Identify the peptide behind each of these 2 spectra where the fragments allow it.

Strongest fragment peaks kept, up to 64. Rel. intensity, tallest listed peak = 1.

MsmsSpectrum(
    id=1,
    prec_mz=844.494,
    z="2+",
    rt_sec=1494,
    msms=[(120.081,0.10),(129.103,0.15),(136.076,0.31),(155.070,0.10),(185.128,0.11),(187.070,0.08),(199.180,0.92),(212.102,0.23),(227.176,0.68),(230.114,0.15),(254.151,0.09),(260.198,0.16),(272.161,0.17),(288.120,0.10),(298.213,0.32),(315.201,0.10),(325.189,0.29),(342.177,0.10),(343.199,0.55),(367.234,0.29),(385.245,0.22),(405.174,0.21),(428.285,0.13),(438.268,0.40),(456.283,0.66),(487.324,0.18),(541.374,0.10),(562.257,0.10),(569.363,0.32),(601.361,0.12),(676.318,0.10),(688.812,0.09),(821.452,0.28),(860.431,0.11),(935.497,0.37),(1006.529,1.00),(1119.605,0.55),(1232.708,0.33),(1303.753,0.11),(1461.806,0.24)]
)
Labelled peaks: 260.20 (y2+), 1119.61 (y9+), 1232.71 (y10+), 1303.75 (y11+), 185.13 (b2+), 298.21 (b3+), 385.25 (b4+), 456.28 (b5+), 569.36 (b6+), 129.10 (y1-H2O+), 367.23 (b4-H2O+), 438.27 (b5-H2O+), 428.29 (a5+), 541.37 (a6+), 254.15 (LSA-H2O internal), 272.16 (LSA internal), 136.08 (Imm-Y)
Putative peptide: AILSALQSN(+0.98)PIYRLK
Chance of being right: 35%
Runners-up: AILSALQ(+0.98)SNPIYRLK (25%); AILSALQSNPIYR(+0.98)LK (20%); none of these (20%)

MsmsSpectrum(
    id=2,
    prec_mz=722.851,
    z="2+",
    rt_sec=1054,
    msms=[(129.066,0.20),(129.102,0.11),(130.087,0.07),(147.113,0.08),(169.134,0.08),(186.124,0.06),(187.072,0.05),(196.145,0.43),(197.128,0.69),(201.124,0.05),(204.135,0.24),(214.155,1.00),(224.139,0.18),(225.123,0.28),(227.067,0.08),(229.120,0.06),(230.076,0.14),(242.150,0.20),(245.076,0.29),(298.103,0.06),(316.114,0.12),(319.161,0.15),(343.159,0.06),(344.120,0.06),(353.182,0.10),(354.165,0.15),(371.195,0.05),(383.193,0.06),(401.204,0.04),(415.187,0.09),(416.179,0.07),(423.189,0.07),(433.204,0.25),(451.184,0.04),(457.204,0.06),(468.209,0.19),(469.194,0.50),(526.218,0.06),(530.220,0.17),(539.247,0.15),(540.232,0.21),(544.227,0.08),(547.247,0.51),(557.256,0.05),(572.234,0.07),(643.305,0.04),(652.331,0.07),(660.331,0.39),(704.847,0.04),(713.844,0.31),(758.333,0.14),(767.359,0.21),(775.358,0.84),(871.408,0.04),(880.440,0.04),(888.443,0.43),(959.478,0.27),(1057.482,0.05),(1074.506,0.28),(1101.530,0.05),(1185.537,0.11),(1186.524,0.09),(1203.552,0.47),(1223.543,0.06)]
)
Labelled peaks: 147.11 (y1+), 1074.51 (y9+), 1203.55 (y10+), 242.15 (b2+), 371.20 (b3+), 1185.54 (b10+), 129.10 (y1-H2O+), 130.09 (y1-NH3+), 1057.48 (y9-NH3+), 1186.52 (y10-NH3+), 224.14 (b2-H2O+), 225.12 (b2-NH3+), 353.18 (b3-H2O+), 354.17 (b3-NH3+), 468.21 (b8-H2O++), 214.16 (a2+), 713.84 (p-H2O++)
Putative peptide: QIEHCEGRMTLK
Chance of being right: 30%
Runners-up: none of these (70%)

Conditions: Peptides were generated by digestion with trypsin. The spectra come from Orbitrap Exploris 240, and fragmentation was by HCD.